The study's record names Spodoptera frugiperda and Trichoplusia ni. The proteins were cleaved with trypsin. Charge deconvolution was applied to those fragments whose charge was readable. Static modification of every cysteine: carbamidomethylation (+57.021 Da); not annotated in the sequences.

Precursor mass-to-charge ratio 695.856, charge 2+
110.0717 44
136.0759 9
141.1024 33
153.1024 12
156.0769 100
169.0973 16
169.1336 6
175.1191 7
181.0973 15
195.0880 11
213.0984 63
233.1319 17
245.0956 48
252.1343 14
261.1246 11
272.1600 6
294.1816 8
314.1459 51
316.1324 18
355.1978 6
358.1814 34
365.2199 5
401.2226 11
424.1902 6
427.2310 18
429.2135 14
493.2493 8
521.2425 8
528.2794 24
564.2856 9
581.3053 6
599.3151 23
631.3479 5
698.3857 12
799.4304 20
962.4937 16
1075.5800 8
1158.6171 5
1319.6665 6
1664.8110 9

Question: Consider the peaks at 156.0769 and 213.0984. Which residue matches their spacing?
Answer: The residue matching the gap of 57.0215 is glycine (G), residue mass 57.0215.

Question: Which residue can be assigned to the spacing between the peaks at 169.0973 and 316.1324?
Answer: The gap equals 147.0351 and corresponds to methionine (M) with oxidation, which has a residue mass of 147.0354.

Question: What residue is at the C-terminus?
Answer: The residue is histidine (H).

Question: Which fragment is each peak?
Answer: y1 +H 156.0769; y2 +G 213.0984; y3 +T 314.1459; y4 +L 427.2310; y5 +T 528.2794; y6 +A 599.3151; y7 +V 698.3857; y8 +T 799.4304; y9 +Y 962.4937; y10 +L 1075.5800; y12 +PM[Oxidation] 1319.6665; b2 +AP 169.0973; b3 +M[Oxidation] 316.1324; b4 +L 429.2135; y2-H2O 195.0880; y6-H2O 581.3053; y11-CH4SO 1158.6171; b3-CH4SO 252.1343; b4-CH4SO 365.2199; a2 141.1024; a4 401.2226; internal M[Oxidation]L-CO 233.1319; internal PM[Oxidation] 245.0956; internal M[Oxidation]L 261.1246; internal TVA 272.1600; internal PM[Oxidation]L 358.1814; internal M[Oxidation]LY 424.1902; internal PM[Oxidation]LY 521.2425; imm. H 110.0717; imm. Y 136.0759

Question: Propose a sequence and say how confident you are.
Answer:
1. APM[Oxidation]LYTVATLTGH 99%

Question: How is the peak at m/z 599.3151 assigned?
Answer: The ion y6 accounts for m/z 599.3151: the last 6 residues (ATLTGH), charge 1+.

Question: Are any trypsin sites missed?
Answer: The peptide contains none.

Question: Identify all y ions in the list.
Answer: y1, y2, y3, y4, y5, y6, y7, y8, y9, y10 and y12.